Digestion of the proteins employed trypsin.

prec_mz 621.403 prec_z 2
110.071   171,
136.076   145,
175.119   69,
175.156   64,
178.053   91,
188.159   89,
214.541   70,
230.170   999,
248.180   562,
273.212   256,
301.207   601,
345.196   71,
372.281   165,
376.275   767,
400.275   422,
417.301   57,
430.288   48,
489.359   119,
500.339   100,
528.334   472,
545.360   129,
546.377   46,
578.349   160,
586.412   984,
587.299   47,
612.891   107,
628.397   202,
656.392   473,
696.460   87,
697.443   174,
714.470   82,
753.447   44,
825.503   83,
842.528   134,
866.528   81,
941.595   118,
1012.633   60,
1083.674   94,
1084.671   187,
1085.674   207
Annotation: 230.170 (whole tag), 586.412 (y3), 376.275 (y1), 301.207 (b1), 656.392 (b4), 528.334 (b3), 400.275 (b2), 273.212 (a1), 628.397 (a4), 697.443 (y4-NH3), 372.281 (a2), 842.528 (y5), 489.359 (y2), 941.595 (y6), 612.891 (parent-NH3^2+), 500.339 (a3), 696.460 (y4-H2O), 825.503 (y5-NH3), 714.470 (y4), 866.528 (b6), 753.447 (b5)
What it could be: {"(tmt)-AVQQPIK(tmt)": "99%"}
Mods: a TMT 6/10/11-plex tag on the N-terminus and a TMT 6/10/11-plex tag on K7; Chemical formula: C51[13C]8H102N12[15N]2O14; Measured neutral mass: 1240.791 Da; Order not fixed by the main ion series: none